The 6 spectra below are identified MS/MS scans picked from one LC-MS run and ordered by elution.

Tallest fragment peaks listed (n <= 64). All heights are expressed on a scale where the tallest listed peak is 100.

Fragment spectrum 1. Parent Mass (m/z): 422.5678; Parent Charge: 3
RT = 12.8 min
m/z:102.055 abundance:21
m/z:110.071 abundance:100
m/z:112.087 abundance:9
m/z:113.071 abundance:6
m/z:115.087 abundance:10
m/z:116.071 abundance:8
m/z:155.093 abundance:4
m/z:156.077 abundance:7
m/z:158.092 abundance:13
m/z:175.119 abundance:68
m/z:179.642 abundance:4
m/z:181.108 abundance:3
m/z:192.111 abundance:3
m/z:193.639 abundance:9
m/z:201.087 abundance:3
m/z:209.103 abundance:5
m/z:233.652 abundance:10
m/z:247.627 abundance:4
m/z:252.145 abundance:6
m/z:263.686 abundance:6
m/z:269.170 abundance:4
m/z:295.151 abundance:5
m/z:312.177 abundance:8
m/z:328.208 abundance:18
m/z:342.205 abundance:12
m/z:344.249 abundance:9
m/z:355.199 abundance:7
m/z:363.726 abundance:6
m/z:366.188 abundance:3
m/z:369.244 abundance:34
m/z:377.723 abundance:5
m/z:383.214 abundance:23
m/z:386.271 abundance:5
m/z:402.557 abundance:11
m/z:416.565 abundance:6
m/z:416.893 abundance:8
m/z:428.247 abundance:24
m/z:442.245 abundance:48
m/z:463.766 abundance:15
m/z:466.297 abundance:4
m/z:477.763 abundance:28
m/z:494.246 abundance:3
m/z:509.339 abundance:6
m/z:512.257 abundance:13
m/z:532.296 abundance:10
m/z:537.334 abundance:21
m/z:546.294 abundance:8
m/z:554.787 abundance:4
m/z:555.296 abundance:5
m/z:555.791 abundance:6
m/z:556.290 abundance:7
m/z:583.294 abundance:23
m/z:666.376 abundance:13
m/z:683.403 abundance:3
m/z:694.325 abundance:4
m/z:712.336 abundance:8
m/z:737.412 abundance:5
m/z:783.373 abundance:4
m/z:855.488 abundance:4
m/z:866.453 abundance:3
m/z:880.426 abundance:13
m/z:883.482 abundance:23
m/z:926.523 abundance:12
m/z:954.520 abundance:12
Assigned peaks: 175.119 = y1; 312.177 = y2; 383.214 = y3; 192.111 = y3 2+; 512.257 = y4; 583.294 = y5; 712.336 = y6; 783.373 = y7; 880.426 = y8; 386.271 = b1; 193.639 = b1 2+; 683.403 = b4; 342.205 = b4 2+; 377.723 = b5 2+; 883.482 = b6; 442.245 = b6 2+; 954.520 = b7; 477.763 = b7 2+; 546.294 = b8 2+; 158.092 = y1-NH3; 295.151 = y2-NH3; 366.188 = y3-NH3; 494.246 = y4-H2O; 247.627 = y4-H2O 2+; 694.325 = y6-H2O; 466.297 = b2-NH3; 233.652 = b2-NH3 2+; 537.334 = b3-NH3; 269.170 = b3-NH3 2+; 666.376 = b4-NH3; 737.412 = b5-NH3; 866.453 = b6-NH3; 855.488 = a6; 926.523 = a7; 416.565 = prec-H2O 3+; 416.893 = prec-NH3 3+; 181.108 = internal AH-CO; 201.087 = internal AE; 209.103 = internal AH; 102.055 = Imm-E; 110.071 = Imm-H; 112.087 = Imm-R-NH3
Leading candidate: [+229.1629]-RPAEAEAHR (prob. 0.99)
Monoisotopic mass: 1264.6839 Da; Taxon: Rattus norvegicus; Order not fixed by the main ion series: none

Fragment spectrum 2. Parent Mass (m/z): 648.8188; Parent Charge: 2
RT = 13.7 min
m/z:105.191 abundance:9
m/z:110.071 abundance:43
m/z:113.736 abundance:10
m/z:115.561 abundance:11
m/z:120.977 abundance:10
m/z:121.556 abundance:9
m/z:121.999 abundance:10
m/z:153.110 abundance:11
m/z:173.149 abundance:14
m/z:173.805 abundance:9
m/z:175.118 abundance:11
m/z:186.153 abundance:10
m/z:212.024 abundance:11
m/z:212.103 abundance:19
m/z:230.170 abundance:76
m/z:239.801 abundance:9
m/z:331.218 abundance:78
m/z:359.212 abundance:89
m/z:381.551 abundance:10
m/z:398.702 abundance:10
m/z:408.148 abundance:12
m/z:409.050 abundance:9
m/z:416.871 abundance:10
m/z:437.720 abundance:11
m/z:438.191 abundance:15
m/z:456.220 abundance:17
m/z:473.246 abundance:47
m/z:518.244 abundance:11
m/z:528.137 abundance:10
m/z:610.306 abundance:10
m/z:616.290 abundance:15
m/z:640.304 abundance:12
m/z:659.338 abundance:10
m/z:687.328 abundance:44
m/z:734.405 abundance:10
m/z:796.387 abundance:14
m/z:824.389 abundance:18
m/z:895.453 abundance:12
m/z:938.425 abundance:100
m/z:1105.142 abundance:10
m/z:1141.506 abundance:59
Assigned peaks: 175.118 = y1; 473.246 = y4; 610.306 = y5; 938.425 = y8; 359.212 = b1; 616.290 = b3; 687.328 = b4; 824.389 = b5; 518.244 = b7 2+; 456.220 = y4-NH3; 331.218 = a1; 659.338 = a4; 640.304 = prec-NH3 2+; 212.103 = internal PN; 110.071 = Imm-H; 230.170 = intact tag
Leading candidate: [+229.1629]-EPC[+57.0215]AHPNSR (prob. 0.99)
Monoisotopic mass: 1295.6244 Da; Order not fixed by the main ion series: P2-C3, P6-N7

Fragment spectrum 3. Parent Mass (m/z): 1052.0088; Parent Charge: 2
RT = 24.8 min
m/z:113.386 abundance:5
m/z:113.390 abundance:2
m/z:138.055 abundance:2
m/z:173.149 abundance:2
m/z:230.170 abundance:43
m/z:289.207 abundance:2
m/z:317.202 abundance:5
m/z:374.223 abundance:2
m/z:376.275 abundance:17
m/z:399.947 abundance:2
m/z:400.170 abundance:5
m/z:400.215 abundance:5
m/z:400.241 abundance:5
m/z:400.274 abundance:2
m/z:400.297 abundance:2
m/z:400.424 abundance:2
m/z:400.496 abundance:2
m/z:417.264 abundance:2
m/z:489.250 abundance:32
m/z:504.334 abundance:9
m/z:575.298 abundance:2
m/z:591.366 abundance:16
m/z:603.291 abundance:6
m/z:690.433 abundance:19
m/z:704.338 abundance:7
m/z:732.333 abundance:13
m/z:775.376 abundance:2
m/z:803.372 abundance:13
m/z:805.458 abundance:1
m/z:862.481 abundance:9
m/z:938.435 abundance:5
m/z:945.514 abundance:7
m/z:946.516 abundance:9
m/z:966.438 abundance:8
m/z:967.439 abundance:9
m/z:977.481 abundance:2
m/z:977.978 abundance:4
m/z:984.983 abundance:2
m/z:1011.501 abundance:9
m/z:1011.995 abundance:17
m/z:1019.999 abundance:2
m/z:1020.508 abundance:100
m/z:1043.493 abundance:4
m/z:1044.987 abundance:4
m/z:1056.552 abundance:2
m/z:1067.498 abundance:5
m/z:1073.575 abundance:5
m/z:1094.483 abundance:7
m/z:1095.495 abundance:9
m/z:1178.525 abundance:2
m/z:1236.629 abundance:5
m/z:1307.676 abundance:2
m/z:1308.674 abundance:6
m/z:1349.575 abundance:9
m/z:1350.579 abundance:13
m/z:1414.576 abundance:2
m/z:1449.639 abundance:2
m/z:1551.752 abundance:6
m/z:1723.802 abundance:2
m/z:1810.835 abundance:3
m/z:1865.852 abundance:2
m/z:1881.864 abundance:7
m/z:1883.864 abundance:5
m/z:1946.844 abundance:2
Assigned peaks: 376.275 = y1; 504.334 = y2; 591.366 = y3; 690.433 = y4; 805.458 = y5; 862.481 = y6; 317.202 = b1; 374.223 = b2; 489.250 = b3; 603.291 = b4; 732.333 = b5; 803.372 = b6; 966.438 = b7; 1094.483 = b8; 945.514 = y7-CH4SO; 1073.575 = y8-CH4SO; 1307.676 = y10-CH4SO; 1349.575 = b11-CH4SO; 289.207 = a1; 575.298 = a4; 704.338 = a5; 775.376 = a6; 938.435 = a7; 1019.999 = prec-CH4SO 2+; 1043.493 = prec-NH3 2+; 230.170 = intact tag; 967.439 = b7 M+1; 1095.495 = b8 M+1; 1350.579 = b11-CH4SO M+1
Leading candidate: [+229.1629]-SGDNEAYQM[+15.9949]GDVSQK[+229.1629] (prob. 0.99)
Monoisotopic mass: 2101.9992 Da; Taxon: Rattus norvegicus; Order not fixed by the main ion series: none

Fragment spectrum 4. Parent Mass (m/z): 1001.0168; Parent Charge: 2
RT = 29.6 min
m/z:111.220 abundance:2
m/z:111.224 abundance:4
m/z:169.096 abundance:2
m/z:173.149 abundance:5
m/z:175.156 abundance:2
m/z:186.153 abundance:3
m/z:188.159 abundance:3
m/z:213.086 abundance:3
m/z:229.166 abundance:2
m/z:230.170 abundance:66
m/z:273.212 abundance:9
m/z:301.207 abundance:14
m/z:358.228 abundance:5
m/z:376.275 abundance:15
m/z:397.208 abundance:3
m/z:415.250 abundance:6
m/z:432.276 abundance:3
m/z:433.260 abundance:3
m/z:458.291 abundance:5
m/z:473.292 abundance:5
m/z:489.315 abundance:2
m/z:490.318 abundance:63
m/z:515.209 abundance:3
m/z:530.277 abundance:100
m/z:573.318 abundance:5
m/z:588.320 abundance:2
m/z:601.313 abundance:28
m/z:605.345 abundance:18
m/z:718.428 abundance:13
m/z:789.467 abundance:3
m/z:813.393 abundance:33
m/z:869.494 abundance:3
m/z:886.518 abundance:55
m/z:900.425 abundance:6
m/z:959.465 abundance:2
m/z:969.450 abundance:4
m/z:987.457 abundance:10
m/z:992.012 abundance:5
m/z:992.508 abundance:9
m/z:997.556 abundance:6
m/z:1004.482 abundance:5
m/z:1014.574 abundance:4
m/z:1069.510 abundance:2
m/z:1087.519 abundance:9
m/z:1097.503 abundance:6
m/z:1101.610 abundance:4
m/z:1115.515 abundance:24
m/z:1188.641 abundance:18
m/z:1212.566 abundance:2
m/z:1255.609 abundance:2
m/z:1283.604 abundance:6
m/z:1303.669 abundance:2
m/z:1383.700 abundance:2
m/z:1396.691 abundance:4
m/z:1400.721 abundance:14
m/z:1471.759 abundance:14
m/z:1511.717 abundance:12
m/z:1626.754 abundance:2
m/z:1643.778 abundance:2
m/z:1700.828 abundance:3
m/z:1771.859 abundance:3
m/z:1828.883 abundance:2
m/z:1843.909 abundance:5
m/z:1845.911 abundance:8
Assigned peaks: 376.275 = y1; 490.318 = y2; 605.345 = y3; 718.428 = y4; 789.467 = y5; 886.518 = y6; 1014.574 = y7; 1101.610 = y8; 1188.641 = y9; 1303.669 = y10; 1400.721 = y11; 1471.759 = y12; 1700.828 = y15; 301.207 = b1; 358.228 = b2; 415.250 = b3; 530.277 = b4; 601.313 = b5; 813.393 = b7; 900.425 = b8; 987.457 = b9; 1115.515 = b10; 1212.566 = b11; 1283.604 = b12; 1396.691 = b13; 1511.717 = b14; 473.292 = y2-NH3; 588.320 = y3-NH3; 869.494 = y6-NH3; 997.556 = y7-NH3; 1383.700 = y11-NH3; 969.450 = b9-H2O; 1097.503 = b10-H2O; 273.212 = a1; 573.318 = a5; 959.465 = a9; 1087.519 = a10; 1255.609 = a12; 992.012 = prec-H2O 2+; 992.508 = prec-NH3 2+; 169.096 = internal AP; 213.086 = internal PD; 397.208 = internal PALD; 515.209 = internal PDSSQ; 230.170 = intact tag
Leading candidate: [+229.1629]-AGGDAPDSSQPALDNK[+229.1629] (prob. 0.99)
Monoisotopic mass: 2000.0216 Da; Taxon: Rattus norvegicus; Order not fixed by the main ion series: none

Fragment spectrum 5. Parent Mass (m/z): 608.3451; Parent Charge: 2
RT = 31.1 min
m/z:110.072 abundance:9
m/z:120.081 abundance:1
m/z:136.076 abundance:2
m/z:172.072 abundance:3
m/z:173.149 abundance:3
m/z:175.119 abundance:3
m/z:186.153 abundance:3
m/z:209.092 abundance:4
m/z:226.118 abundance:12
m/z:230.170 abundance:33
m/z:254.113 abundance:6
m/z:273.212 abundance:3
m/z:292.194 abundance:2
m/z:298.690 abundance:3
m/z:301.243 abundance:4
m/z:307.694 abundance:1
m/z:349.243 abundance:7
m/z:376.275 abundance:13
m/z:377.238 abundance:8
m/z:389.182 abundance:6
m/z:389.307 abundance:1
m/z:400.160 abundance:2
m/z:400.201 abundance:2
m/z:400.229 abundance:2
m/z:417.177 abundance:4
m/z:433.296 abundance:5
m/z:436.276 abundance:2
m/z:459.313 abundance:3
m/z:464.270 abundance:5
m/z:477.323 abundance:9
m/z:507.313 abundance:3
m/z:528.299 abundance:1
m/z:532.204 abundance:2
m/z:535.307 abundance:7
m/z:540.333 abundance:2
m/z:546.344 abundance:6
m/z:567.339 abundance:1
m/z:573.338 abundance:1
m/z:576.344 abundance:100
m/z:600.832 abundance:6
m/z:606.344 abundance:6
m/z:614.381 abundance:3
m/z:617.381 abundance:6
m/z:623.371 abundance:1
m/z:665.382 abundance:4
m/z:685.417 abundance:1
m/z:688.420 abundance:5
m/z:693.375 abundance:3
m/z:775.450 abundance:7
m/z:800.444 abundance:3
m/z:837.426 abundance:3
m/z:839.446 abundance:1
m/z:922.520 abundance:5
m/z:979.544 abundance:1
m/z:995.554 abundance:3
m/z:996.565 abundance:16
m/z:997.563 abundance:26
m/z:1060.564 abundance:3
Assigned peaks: 376.275 = y1; 839.446 = y6; 377.238 = b1; 464.270 = b2; 535.307 = b3; 606.344 = b4; 693.375 = b5; 459.313 = y2-CH4SO; 546.344 = y3-CH4SO; 617.381 = y4-CH4SO; 688.420 = y5-CH4SO; 775.450 = y6-CH4SO; 349.243 = a1; 436.276 = a2; 507.313 = a3; 665.382 = a5; 576.344 = prec-CH4SO 2+; 120.081 = Imm-F; 230.170 = intact tag
Leading candidate: [+229.1629]-FSAASM[+15.9949]K[+229.1629] (prob. 0.90)
Monoisotopic mass: 1214.6735 Da; Taxon: Rattus norvegicus; Order not fixed by the main ion series: none

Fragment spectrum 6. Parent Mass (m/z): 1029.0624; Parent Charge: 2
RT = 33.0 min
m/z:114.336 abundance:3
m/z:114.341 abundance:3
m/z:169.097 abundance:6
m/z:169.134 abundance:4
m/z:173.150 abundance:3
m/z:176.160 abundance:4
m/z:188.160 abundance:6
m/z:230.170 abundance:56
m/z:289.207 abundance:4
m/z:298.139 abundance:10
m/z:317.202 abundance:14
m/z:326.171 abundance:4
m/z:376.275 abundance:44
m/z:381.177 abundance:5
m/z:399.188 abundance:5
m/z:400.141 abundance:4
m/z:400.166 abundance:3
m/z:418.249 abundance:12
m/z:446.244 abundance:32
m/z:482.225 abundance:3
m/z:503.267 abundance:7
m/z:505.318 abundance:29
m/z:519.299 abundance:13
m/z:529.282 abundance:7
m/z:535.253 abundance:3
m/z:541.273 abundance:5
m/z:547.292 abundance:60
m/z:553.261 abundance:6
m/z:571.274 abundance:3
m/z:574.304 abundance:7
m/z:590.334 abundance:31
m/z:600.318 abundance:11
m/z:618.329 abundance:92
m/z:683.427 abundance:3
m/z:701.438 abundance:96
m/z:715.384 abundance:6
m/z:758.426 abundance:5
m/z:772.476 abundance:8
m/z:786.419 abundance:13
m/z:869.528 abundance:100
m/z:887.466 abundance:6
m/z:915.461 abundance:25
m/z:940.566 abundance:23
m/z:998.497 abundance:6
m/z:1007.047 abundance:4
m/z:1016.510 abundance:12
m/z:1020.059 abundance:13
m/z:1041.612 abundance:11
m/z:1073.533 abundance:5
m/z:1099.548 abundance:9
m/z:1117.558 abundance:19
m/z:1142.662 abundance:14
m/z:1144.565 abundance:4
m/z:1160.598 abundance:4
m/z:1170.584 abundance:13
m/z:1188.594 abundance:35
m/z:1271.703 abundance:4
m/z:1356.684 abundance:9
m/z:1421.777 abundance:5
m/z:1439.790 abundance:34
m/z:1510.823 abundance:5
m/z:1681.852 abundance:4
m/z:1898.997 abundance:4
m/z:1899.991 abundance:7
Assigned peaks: 376.275 = y1; 505.318 = y2; 701.438 = y4; 772.476 = y5; 869.528 = y6; 940.566 = y7; 1041.612 = y8; 1142.662 = y9; 1271.703 = y10; 1439.790 = y12; 1510.823 = y13; 317.202 = b1; 446.244 = b2; 547.292 = b3; 618.329 = b4; 715.384 = b5; 786.419 = b6; 915.461 = b7; 1016.510 = b8; 1117.558 = b9; 1188.594 = b10; 1356.684 = b12; 1681.852 = b15; 683.427 = y4-H2O; 1421.777 = y12-H2O; 529.282 = b3-H2O; 600.318 = b4-H2O; 998.497 = b8-H2O; 1099.548 = b9-H2O; 1170.584 = b10-H2O; 289.207 = a1; 418.249 = a2; 519.299 = a3; 590.334 = a4; 758.426 = a6; 887.466 = a7; 1160.598 = a10; 1020.059 = prec-H2O 2+; 169.097 = internal AP; 298.139 = internal PAE; 326.171 = internal PVE; 399.188 = internal ETAP; 571.274 = internal PAETTA; 230.170 = intact tag
Leading candidate: [+229.1629]-SETAPAETTAPAPVEK[+229.1629] (prob. 0.99)
Monoisotopic mass: 2056.1094 Da; Taxon: Rattus norvegicus; Order not fixed by the main ion series: P13-V14

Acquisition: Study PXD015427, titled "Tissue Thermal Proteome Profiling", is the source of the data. The analysed material came from Rattus norvegicus. Thermal proteome profiling is applied to tissues from animals dosed with the histone deacetylase inhibitor panobinostat, and to whole blood, to map proteome-wide thermal stability and organ-specific target and off-target engagement. Samples heated across a temperature range are multiplexed with TMT10 labels, so each run holds several temperature points. Peptides were generated by digestion with trypsin. The mass spectrometer used was Q Exactive, with HCD as the fragmentation method.